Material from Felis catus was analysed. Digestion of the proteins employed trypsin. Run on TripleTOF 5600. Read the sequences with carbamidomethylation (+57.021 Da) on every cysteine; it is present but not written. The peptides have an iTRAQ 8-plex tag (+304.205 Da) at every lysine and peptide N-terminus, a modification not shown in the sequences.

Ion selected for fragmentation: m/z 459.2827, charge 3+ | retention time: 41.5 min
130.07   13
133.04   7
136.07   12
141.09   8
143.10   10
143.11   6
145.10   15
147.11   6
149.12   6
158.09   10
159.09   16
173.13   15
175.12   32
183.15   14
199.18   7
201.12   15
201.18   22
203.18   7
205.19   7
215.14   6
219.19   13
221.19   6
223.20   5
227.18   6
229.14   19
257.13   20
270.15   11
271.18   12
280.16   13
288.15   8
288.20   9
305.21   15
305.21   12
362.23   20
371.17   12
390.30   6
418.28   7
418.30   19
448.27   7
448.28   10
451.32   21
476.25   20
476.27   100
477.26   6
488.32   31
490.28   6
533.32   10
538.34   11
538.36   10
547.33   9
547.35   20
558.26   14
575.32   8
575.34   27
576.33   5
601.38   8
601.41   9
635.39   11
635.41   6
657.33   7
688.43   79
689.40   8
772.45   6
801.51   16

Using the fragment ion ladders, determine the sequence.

Precursor m/z = 459.2827, charge = 3+, neutral mass = 1374.826 Da.

Start at 19.018 (water plus a proton) and follow the y series from the C-terminus:
y1 175.12: +156.10 = R
y2 288.20: +113.08 = L/I
y4 488.32: +200.12 = maybe L/I + S, or T + V; order not shown
y5 601.41: +113.09 = L/I
y7 801.51: +200.10 = maybe L/I + S, or T + V; order not shown
Taking the last y ion from MH+ leaves 574.32 = an open gap

Here is the b series, read from the N-terminus and starting from a proton (1.007):
b1 362.23: +361.22 = G with the terminal +304.21
b2 476.27: +114.04 = N
b3 575.34: +99.07 = V
b4 688.43: +113.09 = L/I

Joining the ladders at b 688.43 and y 601.41: 87.00 = S

That gives GNVLSL<200.12>LR; these steps do not settle the rest. Each L may be isoleucine.

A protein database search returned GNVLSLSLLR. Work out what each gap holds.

200.12 = SL (calculated 200.116)
Whole peptide: calculated 1374.850 Da, measured 1374.826.

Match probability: 0.90
Peak assignments:
  158.09 y1-17
  173.13 internal-LS-28
  175.12 y1
  201.12 internal-LS
  271.18 y2-17
  288.20 y2
  305.21 cleaved tag
  362.23 b1
  448.28 a2
  476.27 b2
  488.32 y4
  547.35 a3
  575.34 b3
  601.41 y5
  688.43 b4
  801.51 y7